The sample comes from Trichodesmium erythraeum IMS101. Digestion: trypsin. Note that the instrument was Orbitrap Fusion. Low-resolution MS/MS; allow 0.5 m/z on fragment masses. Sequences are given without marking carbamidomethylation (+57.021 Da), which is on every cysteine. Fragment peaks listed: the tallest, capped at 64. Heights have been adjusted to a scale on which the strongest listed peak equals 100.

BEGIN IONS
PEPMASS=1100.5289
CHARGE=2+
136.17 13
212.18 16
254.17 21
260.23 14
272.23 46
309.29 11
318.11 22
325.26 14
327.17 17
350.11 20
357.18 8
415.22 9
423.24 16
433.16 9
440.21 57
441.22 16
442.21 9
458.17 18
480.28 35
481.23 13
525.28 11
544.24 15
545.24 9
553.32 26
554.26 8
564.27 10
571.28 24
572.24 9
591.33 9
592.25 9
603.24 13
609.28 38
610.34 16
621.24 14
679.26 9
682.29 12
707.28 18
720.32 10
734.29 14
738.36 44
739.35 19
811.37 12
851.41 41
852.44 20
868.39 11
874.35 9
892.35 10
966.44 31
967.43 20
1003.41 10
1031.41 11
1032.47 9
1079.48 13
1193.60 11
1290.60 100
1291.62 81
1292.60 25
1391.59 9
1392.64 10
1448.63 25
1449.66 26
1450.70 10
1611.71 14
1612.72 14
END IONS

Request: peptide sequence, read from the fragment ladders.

The precursor sits at m/z 1100.5289 with charge 2+, so the neutral mass is 2199.043 Da.

In the y series, reading runs from the C-terminus and begins at water plus a proton (19.018):
y2 260.23: +241.21 = a gap that could be K/Q + L/I
y3 423.24: +163.01 = Y
y4 480.28: +57.04 = G
y5 609.28: +129.00 = E
y6 738.36: +129.08 = E
y7 851.41: +113.05 = L/I
y8 966.44: +115.03 = D
y9 1079.48: +113.04 = L/I
y10 1193.60: +114.12 = N
y11 1290.60: +97.00 = P
y12 1391.59: +100.99 = T
y13 1448.63: +57.04 = G
y14 1611.71: +163.08 = Y
Last y ion to MH+: 588.34 = a stretch of undetermined residues

These steps get as far as [588.34]YGTPNLDLEEGY[241.21], leaving the gaps open. Leu and Ile weigh the same, so both are written L.

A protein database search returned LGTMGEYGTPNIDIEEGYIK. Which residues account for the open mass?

- LGTMGE: calculated 588.258, observed 588.34
- IK: calculated 241.179, observed 241.21
The whole peptide comes to 2199.041 Da, against 2199.043 measured.

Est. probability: 99%
What each peak is: 136.17 (imm(Y)) | 254.17 (b3-H2O) | 260.23 (y2) | 272.23 (b3) | 423.24 (y3) | 480.28 (y4) | 481.23 (y4 isotope) | 571.28 (b6-H2O) | 572.24 (b6-H2O isotope) | 591.33 (y5-H2O) | 609.28 (y5) | 610.34 (y5 isotope) | 720.32 (y6-H2O) | 734.29 (b7-H2O) | 738.36 (y6) | 739.35 (y6 isotope) | 851.41 (y7) | 852.44 (y7 isotope) | 892.35 (b9-H2O) | 966.44 (y8) | 967.43 (y8 isotope) | 1079.48 (y9) | 1193.60 (y10) | 1290.60 (y11) | 1291.62 (y11 isotope) | 1391.59 (y12) | 1448.63 (y13) | 1449.66 (y13 isotope) | 1611.71 (y14) | 1612.72 (y14 isotope)